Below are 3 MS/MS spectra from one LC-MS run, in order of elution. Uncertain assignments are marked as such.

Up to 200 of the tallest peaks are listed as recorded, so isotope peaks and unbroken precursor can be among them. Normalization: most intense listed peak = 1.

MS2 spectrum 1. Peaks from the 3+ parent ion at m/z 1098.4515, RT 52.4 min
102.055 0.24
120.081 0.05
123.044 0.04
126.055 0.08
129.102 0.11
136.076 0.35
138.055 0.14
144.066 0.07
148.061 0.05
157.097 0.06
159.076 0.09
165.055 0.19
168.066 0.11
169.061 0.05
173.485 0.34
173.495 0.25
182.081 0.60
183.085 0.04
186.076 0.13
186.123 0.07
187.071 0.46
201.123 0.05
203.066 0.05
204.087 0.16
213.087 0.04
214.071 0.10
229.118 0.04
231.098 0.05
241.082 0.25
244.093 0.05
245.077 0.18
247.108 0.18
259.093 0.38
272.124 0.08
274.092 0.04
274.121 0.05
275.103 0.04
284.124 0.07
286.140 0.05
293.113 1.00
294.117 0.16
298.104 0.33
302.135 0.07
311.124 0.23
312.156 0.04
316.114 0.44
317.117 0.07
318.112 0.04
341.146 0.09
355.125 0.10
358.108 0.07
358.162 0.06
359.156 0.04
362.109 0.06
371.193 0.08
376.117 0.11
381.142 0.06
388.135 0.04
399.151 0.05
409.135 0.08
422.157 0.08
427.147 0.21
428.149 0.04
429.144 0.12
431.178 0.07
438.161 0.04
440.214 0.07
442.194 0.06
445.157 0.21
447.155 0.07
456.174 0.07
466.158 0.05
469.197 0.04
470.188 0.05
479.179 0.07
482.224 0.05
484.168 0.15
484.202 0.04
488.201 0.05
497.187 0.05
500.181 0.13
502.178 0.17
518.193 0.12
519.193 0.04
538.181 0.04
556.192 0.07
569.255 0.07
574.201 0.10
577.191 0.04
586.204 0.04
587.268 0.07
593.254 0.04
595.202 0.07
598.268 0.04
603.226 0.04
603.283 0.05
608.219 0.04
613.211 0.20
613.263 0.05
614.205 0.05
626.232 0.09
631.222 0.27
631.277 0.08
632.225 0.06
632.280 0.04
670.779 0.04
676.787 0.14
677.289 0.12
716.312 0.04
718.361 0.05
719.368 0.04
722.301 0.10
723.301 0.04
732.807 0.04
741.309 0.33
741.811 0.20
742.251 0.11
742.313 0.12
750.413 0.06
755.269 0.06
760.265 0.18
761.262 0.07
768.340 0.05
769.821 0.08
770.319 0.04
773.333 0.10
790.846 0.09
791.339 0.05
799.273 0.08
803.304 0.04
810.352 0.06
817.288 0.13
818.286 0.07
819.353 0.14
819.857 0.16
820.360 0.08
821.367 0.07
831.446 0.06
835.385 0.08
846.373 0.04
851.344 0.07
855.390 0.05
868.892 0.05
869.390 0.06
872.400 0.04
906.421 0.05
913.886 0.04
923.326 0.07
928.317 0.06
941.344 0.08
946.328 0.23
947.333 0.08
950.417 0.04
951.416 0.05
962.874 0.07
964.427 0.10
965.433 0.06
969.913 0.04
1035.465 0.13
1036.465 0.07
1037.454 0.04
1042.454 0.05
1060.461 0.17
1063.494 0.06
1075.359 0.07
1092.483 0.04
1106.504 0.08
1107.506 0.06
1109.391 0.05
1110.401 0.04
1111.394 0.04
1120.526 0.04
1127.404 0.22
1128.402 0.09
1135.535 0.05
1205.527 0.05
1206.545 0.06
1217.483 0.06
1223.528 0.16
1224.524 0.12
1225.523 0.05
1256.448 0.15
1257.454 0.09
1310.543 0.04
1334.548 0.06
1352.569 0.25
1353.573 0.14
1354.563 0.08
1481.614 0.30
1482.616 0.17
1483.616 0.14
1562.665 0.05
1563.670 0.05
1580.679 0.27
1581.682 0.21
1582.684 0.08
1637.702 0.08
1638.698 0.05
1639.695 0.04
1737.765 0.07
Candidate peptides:
* EDMAALEK(+57.02)DYEEVGVDSVEGEGEEEGEEY - uncertain, 55%
* EDMAALE(+57.02)KDYEEVGVDSVEGEGEEEGEEY - outside chance, 10%
* EDMAALEKD(+57.02)YEEVGVDSVEGEGEEEGEEY - outside chance, 10%
Localization is not certain.
Fragment matches for the first candidate: 102.055 -> a1, 129.102 -> internal-VG-CO, 136.076 -> immonium Y, 157.097 -> internal-VG, 159.076 -> internal-EG-CO, 169.061 -> internal-EG-H2O, 182.081 -> y1, 183.085 -> y1 iso1, 187.071 -> internal-EG, 201.123 -> internal-EV-CO, 203.066 -> internal-DS, 229.118 -> internal-EV, 231.098 -> internal-EE-CO, 241.082 -> internal-EE-H2O, 244.093 -> internal-GEG, 245.077 -> b2, 259.093 -> internal-EE, 272.124 -> internal-GVD, 274.121 -> internal-MAA, 284.124 -> internal-VDS-H2O, 286.140 -> internal-EVG, 293.113 -> y2-H2O, 294.117 -> y2-H2O iso1, 298.104 -> internal-EGE-H2O, 302.135 -> internal-VDS, 311.124 -> y2, 316.114 -> internal-EGE, 317.117 -> internal-EGE iso1, 318.112 -> internal-DMA, 358.108 -> b3-H2O, 358.162 -> internal-EEV, 359.156 -> internal-GVDS, 371.193 -> internal-VGVD, 376.117 -> b3, 388.135 -> internal-EEE, 422.157 -> y3-H2O, 429.144 -> b4-H2O, 431.178 -> internal-DSVE, 445.157 -> internal-EGEE, 447.155 -> b4, 479.179 -> y4-H2O, 497.187 -> y4, 500.181 -> b5-H2O, 518.193 -> b5, 519.193 -> b5 iso1, 593.254 -> internal-EK(+57.02)DY, 603.283 -> a6, 608.219 -> y5-H2O, 613.263 -> b6-H2O, 626.232 -> y5, 631.277 -> b6, 632.280 -> b6 iso1, 676.787 -> b11++, 677.289 -> b11++ iso1, 741.309 -> b12++, 741.811 -> b12++ iso1, 742.313 -> b12++ iso2, 755.269 -> y6, 790.846 -> b13++, 810.352 -> b14-H2O++, 819.353 -> b14++, 819.857 -> b14++ iso1, 820.360 -> b14++ iso2, 868.892 -> b15++, 869.390 -> b15++ iso1, 923.326 -> y8-H2O, 941.344 -> y8, 969.913 -> b17++, 1042.454 -> b9-H2O, 1060.461 -> b9, 1109.391 -> y10-H2O, 1110.401 -> y10-H2O iso1, 1127.404 -> y10, 1128.402 -> y10 iso1, 1205.527 -> b22++, 1223.528 -> b10, 1224.524 -> b10 iso1, 1225.523 -> b10 iso2, 1256.448 -> y11, 1257.454 -> y11 iso1, 1334.548 -> b24++, 1352.569 -> b11, 1353.573 -> b11 iso1, 1481.614 -> b12, 1482.616 -> b12 iso1, 1483.616 -> b12 iso2, 1562.665 -> b13-H2O, 1563.670 -> b13-H2O iso1, 1580.679 -> b13, 1581.682 -> b13 iso1, 1582.684 -> b13 iso2, 1637.702 -> b14, 1638.698 -> b14 iso1, 1639.695 -> b14 iso2

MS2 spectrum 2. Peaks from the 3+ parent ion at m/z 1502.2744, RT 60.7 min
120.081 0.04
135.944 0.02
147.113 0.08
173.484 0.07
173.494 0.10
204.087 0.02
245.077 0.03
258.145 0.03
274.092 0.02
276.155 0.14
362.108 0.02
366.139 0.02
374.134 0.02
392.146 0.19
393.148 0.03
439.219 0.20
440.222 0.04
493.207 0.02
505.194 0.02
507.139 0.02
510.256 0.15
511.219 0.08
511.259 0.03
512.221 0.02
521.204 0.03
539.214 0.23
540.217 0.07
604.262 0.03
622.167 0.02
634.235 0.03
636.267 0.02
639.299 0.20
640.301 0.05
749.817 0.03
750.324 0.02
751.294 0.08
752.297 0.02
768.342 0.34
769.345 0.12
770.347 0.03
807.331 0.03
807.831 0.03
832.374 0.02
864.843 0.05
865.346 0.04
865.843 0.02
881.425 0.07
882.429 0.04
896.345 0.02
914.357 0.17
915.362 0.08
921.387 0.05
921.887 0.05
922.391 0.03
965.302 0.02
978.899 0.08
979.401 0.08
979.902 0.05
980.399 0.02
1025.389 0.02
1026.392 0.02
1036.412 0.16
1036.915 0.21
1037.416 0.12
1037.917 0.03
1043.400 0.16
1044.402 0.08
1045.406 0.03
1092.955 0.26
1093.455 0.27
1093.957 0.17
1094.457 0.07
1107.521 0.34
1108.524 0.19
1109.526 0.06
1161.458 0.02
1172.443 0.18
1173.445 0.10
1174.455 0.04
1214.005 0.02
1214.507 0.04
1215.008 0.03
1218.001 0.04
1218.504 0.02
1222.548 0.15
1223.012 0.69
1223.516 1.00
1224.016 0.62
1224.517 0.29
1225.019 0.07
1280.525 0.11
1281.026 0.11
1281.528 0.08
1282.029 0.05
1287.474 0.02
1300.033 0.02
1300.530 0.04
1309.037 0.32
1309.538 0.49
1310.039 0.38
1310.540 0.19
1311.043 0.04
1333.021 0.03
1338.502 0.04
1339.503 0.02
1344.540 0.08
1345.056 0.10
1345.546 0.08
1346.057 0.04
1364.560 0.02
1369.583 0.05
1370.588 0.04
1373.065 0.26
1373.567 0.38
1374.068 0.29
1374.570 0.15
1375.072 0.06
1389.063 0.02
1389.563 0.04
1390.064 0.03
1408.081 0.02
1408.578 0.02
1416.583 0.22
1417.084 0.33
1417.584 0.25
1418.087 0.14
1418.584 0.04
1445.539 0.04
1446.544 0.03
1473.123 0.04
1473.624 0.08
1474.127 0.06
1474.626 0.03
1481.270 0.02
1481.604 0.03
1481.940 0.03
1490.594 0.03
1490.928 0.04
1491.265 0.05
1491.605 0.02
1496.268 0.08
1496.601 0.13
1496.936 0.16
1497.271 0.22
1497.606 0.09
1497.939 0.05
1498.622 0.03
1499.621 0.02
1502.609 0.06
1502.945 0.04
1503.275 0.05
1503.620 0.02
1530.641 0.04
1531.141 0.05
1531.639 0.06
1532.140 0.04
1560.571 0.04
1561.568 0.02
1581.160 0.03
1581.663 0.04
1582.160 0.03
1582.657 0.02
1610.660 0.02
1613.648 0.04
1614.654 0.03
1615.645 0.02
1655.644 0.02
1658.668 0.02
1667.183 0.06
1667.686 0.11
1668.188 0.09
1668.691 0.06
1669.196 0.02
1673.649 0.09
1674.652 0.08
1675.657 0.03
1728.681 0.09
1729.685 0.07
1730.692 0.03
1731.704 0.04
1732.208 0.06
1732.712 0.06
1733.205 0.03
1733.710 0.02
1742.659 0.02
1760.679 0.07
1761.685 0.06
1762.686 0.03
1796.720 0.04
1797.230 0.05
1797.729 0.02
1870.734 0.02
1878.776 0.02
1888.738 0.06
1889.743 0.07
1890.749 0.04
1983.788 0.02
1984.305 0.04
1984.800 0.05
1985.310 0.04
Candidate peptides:
* EDFFPDYEEN(+0.98)GTDLSGAGDPYLDDIDDEM(+15.99)DPEIEEAYEK - secure, 98%
Modifications: deamidation on N10 and oxidation on M29; Cleavages seen: 34 of 38; Residues the ladder does not order: E1-D2, G16-A17, P20-Y21, P31-E32
Fragment matches: 120.081 -> immonium F, 147.113 -> y1, 245.077 -> b2, 258.145 -> y2-H2O, 276.155 -> y2, 374.134 -> b3-H2O, 392.146 -> b3, 393.148 -> b3 iso1, 439.219 -> y3, 440.222 -> y3 iso1, 505.194 -> internal-PDYE, 507.139 -> internal-DDEM(+15.99), 510.256 -> y4, 511.219 -> a4, 511.259 -> y4 iso1, 512.221 -> a4 iso1, 521.204 -> b4-H2O, 539.214 -> b4, 540.217 -> b4 iso1, 604.262 -> internal-PYLDD, 634.235 -> internal-PDYEE, 636.267 -> b5, 639.299 -> y5, 640.301 -> y5 iso1, 749.817 -> y12++, 750.324 -> y12++ iso1, 751.294 -> b6, 752.297 -> b6 iso1, 768.342 -> y6, 769.345 -> y6 iso1, 770.347 -> y6 iso2, 807.331 -> y13++, 807.831 -> y13++ iso1, 864.843 -> y14++, 865.346 -> y14++ iso1, 865.843 -> y14++ iso2, 881.425 -> y7, 882.429 -> y7 iso1, 896.345 -> b7-H2O, 914.357 -> b7, 915.362 -> b7 iso1, 921.387 -> y15++, 921.887 -> y15++ iso1, 922.391 -> y15++ iso2, 978.899 -> y16++, 979.401 -> y16++ iso1, 979.902 -> y16++ iso2, 980.399 -> y16++ iso3, 1025.389 -> b8-H2O, 1026.392 -> b8-H2O iso1, 1036.412 -> y17++, 1036.915 -> y17++ iso1, 1037.416 -> y17++ iso2, 1037.917 -> y17++ iso3, 1043.400 -> b8, 1044.402 -> b8 iso1, 1045.406 -> b8 iso2, 1092.955 -> y18++, 1093.455 -> y18++ iso1, 1093.957 -> y18++ iso2, 1094.457 -> y18++ iso3, 1107.521 -> y9, 1108.524 -> y9 iso1, 1109.526 -> y9 iso2, 1172.443 -> b9, 1173.445 -> b9 iso1, 1174.455 -> b9 iso2, 1214.005 -> y20-H2O++, 1214.507 -> y20-NH3++, 1215.008 -> y20-NH3++ iso1, 1222.548 -> y10, 1223.012 -> y20++, 1223.516 -> y20++ iso1, 1224.016 -> y20++ iso2, 1224.517 -> y20++ iso3, 1280.525 -> y21++, 1281.026 -> y21++ iso1, 1281.528 -> y21++ iso2, 1282.029 -> y21++ iso3, 1287.474 -> b10, 1300.033 -> y22-H2O++, 1300.530 -> y22-H2O++ iso1, 1309.037 -> y22++, 1309.538 -> y22++ iso1, 1310.039 -> y22++ iso2, 1310.540 -> y22++ iso3, 1364.560 -> y24-NH3++, 1369.583 -> y11, 1370.588 -> y11 iso1, 1373.065 -> y24++, 1373.567 -> y24++ iso1, 1374.068 -> y24++ iso2, 1374.570 -> y24++ iso3, 1408.081 -> y25-NH3++, 1408.578 -> y25-NH3++ iso1, 1416.583 -> y25++, 1417.084 -> y25++ iso1, 1417.584 -> y25++ iso2, 1418.087 -> y25++ iso3, 1445.539 -> b12, 1446.544 -> b12 iso1, 1473.123 -> y26++, 1473.624 -> y26++ iso1, 1474.127 -> y26++ iso2, 1474.626 -> y26++ iso3, 1496.268 -> parent-H2O+++, 1496.601 -> parent-H2O+++ iso1, 1496.936 -> parent-H2O+++ iso2, 1497.271 -> parent-H2O+++ iso3, 1530.641 -> y27++, 1531.141 -> y27++ iso1, 1531.639 -> y27++ iso2, 1532.140 -> y27++ iso3, 1560.571 -> b13, 1561.568 -> b13 iso1, 1581.160 -> y28++, 1581.663 -> y28++ iso1, 1582.160 -> y28++ iso2, 1582.657 -> y28++ iso3, 1613.648 -> y13, 1614.654 -> y13 iso1, 1615.645 -> y13 iso2, 1655.644 -> b14-H2O, 1658.668 -> y30-NH3++, 1667.183 -> y30++, 1667.686 -> y30++ iso1, 1668.188 -> y30++ iso2, 1668.691 -> y30++ iso3, 1673.649 -> b14, 1674.652 -> b14 iso1, 1675.657 -> b14 iso2, 1728.681 -> y14, 1729.685 -> y14 iso1, 1730.692 -> y14 iso2, 1731.704 -> y31++, 1732.208 -> y31++ iso1, 1732.712 -> y31++ iso2, 1733.205 -> y31++ iso3, 1742.659 -> b15-H2O, 1760.679 -> b15, 1761.685 -> b15 iso1, 1762.686 -> b15 iso2, 1870.734 -> b17-H2O, 1888.738 -> b17, 1889.743 -> b17 iso1, 1890.749 -> b17 iso2, 1983.788 -> y35++, 1984.305 -> y35++ iso1, 1984.800 -> y35++ iso2, 1985.310 -> y35++ iso3

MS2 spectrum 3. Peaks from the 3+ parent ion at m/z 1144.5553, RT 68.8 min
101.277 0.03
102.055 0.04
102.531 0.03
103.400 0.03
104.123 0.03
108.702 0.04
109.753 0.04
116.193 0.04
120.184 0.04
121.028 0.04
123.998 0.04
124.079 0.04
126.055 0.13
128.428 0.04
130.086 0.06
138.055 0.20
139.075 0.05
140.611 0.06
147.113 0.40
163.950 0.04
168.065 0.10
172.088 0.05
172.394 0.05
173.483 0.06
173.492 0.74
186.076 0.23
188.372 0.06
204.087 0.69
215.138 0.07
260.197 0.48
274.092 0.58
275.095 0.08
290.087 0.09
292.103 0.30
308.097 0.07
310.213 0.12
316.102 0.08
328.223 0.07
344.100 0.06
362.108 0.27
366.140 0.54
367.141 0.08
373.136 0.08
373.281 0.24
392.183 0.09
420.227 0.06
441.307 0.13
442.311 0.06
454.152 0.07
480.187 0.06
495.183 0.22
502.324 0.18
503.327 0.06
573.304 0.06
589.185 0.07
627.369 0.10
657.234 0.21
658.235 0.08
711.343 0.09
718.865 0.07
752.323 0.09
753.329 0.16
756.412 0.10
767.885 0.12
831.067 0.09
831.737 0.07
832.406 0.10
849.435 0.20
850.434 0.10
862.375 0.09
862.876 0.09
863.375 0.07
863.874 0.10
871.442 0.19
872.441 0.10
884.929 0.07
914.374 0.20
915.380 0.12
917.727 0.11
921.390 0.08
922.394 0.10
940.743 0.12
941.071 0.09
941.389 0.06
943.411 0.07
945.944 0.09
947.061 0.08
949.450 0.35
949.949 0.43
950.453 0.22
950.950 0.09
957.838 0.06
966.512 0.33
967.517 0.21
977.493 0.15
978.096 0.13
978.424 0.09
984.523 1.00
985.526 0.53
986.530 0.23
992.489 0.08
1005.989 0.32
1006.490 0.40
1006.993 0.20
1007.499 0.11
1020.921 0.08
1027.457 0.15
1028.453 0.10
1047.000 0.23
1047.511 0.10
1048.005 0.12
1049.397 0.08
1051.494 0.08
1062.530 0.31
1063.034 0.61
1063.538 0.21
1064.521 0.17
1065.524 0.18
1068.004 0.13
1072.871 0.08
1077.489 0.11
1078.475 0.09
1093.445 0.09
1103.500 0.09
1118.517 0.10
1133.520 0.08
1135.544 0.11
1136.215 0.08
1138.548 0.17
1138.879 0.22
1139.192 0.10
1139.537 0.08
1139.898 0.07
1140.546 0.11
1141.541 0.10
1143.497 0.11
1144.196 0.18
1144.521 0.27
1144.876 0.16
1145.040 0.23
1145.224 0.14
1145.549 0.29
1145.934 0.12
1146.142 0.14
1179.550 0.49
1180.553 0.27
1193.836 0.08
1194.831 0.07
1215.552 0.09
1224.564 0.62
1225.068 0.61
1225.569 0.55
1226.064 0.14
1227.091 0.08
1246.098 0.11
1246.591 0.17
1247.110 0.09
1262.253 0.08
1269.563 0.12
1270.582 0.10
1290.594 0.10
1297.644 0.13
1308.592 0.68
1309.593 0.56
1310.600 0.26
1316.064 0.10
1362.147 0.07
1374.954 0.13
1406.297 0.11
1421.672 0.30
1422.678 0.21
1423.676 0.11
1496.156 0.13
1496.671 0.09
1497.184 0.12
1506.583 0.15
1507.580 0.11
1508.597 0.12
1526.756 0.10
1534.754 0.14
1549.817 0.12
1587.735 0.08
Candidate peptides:
* LTIIGEEDLPSEEVDQELIEDSQW(+31.99)EEILK - probable, 90%
Modifications: dioxidation on W24; Cleavages seen: 20 of 28; Residues the ladder does not order: L1-T2, G5-E6, P10-E12, E13-Q16, W24-E25
Fragment matches: 102.055 -> immonium E, 130.086 -> y1-NH3, 147.113 -> y1, 215.138 -> b2, 260.197 -> y2, 310.213 -> b3-H2O, 328.223 -> b3, 373.136 -> internal-DQE, 373.281 -> y3, 441.307 -> b4, 442.311 -> b4 iso1, 502.324 -> y4, 503.327 -> y4 iso1, 627.369 -> b6, 711.343 -> y11++, 756.412 -> b7, 767.885 -> y12++, 832.406 -> y13++, 849.435 -> y6, 850.434 -> y6 iso1, 871.442 -> b8, 872.441 -> b8 iso1, 966.512 -> b9-H2O, 967.517 -> b9-H2O iso1, 977.493 -> y7, 984.523 -> b9, 985.526 -> b9 iso1, 986.530 -> b9 iso2, 1064.521 -> y8, 1065.524 -> y8 iso1, 1068.004 -> y17++, 1138.548 -> parent-H2O+++, 1138.879 -> parent-H2O+++ iso1, 1179.550 -> y9, 1180.553 -> y9 iso1, 1215.552 -> y20-H2O++, 1224.564 -> y20++, 1225.068 -> y20++ iso1, 1225.569 -> y20++ iso2, 1226.064 -> y20++ iso3, 1290.594 -> y10-H2O, 1297.644 -> b12, 1308.592 -> y10, 1309.593 -> y10 iso1, 1310.600 -> y10 iso2, 1421.672 -> y11, 1422.678 -> y11 iso1, 1423.676 -> y11 iso2, 1534.754 -> y12

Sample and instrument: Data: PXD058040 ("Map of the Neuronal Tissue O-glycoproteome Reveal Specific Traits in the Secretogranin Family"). Origin (species): Homo sapiens. The sample was digested using trypsin. Fragment spectra were generated by HCD and measured on Orbitrap Fusion.